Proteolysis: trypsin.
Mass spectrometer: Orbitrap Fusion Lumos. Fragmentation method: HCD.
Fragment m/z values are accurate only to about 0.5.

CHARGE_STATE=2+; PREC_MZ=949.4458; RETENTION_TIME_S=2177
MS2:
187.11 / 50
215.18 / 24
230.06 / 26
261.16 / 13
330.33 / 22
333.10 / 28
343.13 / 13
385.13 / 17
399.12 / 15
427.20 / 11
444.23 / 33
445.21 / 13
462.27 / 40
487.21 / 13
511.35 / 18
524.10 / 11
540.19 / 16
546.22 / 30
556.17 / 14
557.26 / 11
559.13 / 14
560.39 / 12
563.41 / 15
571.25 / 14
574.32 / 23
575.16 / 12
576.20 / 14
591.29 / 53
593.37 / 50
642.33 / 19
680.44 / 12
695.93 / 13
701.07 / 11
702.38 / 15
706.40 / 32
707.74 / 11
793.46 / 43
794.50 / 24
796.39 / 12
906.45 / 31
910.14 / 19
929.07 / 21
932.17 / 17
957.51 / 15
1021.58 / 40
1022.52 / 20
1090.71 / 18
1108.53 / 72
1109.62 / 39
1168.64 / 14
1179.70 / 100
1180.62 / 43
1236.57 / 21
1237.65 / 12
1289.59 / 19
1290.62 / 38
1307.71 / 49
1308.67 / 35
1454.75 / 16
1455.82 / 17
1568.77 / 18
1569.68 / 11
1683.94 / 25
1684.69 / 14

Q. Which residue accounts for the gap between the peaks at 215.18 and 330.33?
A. The separation is 115.15, consistent with aspartate (D) at residue mass 115.03.

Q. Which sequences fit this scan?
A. TLDNFQASDLSLMEGEK - 99%

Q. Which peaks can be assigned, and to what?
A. 333.10 (y3 +GEK) | 462.27 (y4 +E) | 593.37 (y5 +M) | 706.40 (y6 +L) | 793.46 (y7 +S) | 906.45 (y8 +L) | 1021.58 (y9 +D) | 511.35 (y9++) | 1108.53 (y10 +S) | 1179.70 (y11 +A) | 1307.71 (y12 +Q) | 1454.75 (y13 +F) | 1568.77 (y14 +N) | 1683.94 (y15 +D) | 215.18 (b2 +TL) | 330.33 (b3 +D) | 444.23 (b4 +N) | 591.29 (b5 +F) | 576.20 (y5-NH3) | 1289.59 (y12-H2O) | 1290.62 (y12-NH3) | 427.20 (b4-NH3) | 574.32 (b5-NH3) | 702.38 (b6-NH3) | 187.11 (a2) | 563.41 (a5) | 575.16 (b5-NH3 13C) | 794.50 (y7 13C) | 1022.52 (y9 13C) | 1109.62 (y10 13C) | 1180.62 (y11 13C) | 1308.67 (y12 13C) | 1455.82 (y13 13C) | 1569.68 (y14 13C)

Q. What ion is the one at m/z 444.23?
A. For m/z 444.23, the assignment is b4: the first 4 residues (TLDN), charge 1+.

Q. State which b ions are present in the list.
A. b2, b3, b4 and b5.